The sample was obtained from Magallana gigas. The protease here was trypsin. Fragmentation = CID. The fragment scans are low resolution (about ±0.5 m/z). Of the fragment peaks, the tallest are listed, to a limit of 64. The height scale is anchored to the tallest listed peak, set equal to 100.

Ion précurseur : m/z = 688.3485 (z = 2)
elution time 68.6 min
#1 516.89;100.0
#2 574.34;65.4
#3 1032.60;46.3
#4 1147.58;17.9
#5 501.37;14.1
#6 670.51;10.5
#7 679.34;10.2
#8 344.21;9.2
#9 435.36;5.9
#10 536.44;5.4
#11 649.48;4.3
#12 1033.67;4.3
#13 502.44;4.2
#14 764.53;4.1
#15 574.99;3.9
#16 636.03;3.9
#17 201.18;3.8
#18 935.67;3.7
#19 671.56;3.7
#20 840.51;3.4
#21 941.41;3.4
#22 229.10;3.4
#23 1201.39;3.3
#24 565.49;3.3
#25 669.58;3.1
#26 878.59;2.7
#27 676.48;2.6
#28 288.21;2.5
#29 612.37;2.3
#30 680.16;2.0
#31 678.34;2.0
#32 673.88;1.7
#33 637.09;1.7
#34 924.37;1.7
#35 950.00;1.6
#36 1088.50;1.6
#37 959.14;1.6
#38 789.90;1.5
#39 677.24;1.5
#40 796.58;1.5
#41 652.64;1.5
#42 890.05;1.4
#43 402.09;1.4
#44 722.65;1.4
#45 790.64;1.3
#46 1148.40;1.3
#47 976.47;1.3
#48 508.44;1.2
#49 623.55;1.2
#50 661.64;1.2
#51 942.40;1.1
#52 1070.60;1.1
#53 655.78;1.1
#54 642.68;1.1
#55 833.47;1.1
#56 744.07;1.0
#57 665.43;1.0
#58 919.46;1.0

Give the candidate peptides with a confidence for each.
DIDPGNDLTFLR 0.99

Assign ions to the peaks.
201.18: a(2)+; 229.10: b(2)+; 288.21: y(2)+; 344.21: b(3)+; 435.36: y(3)+; 516.89: y(9)++; 536.44: y(4)+; 565.49: y(10)-H2O++; 574.34: y(10)++; 612.37: b(6)+; 649.48: y(5)+; 679.34: prec-H2O++; 764.53: y(6)+; 840.51: b(8)+; 878.59: y(7)+; 935.67: y(8)+; 941.41: b(9)+; 942.40: b(9)+ isotope; 1032.60: y(9)+; 1033.67: y(9)+ isotope; 1147.58: y(10)+; 1148.40: y(10)+ isotope